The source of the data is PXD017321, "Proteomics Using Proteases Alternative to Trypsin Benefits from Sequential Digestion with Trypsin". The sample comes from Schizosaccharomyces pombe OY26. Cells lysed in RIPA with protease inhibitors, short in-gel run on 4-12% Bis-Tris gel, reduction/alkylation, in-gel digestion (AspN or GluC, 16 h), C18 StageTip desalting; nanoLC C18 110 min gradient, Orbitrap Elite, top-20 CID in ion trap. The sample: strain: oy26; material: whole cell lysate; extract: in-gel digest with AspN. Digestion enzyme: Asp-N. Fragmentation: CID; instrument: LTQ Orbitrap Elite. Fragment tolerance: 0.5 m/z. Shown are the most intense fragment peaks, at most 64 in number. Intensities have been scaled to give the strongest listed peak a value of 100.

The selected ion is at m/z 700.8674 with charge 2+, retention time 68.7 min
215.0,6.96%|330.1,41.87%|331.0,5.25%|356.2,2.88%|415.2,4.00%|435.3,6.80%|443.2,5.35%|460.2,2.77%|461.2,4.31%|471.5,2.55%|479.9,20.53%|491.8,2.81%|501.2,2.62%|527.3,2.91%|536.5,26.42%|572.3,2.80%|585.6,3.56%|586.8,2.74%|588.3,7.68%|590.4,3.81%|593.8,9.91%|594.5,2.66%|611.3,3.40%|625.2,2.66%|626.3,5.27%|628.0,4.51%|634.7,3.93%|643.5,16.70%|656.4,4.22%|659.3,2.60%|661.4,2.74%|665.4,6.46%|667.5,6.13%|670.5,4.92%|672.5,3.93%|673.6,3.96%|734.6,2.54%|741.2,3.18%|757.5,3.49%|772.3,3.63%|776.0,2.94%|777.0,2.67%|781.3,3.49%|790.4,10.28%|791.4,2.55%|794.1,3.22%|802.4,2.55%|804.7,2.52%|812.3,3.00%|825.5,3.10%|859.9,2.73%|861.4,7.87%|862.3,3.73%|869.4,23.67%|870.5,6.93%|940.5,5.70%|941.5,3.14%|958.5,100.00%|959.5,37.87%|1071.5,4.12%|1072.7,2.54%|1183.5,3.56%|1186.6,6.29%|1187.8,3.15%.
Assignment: DVDLPALSEKDKA
Confidence: 0.99
Competing matches: none
PTMs: none
Monoisotopic mass: 1399.7195 Da
Precursor mass error: +0.6 ppm
Intensity explained: 65%
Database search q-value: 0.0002
From protein: Pyruvate kinase (pyk1, Q10208)
Location: 192-204
Organism: Schizosaccharomyces pombe
Neutral mass: 1399.720 Da
Order not shown by the fragments: L7-S8, K10-D11, K12-A13
Identified fragments: 958.5: y9, 330.1: b3, 959.5: y9 iso1, 536.5: y10^2, 479.9: y9^2, 643.5: y12^2, 790.4: y7, 593.8: y11^2, 861.4: y8, 215.0: b2, 1186.6: y11, 461.2: y4, 1071.5: y10, 415.2: a4, 590.4: y5, 862.3: y8 iso1, 772.3: y7-H2O, 1183.5: b11, 611.3: b6, 572.3: y5-H2O, 659.3: y6-H2O, 791.4: y7 iso1, 1072.7: y10 iso1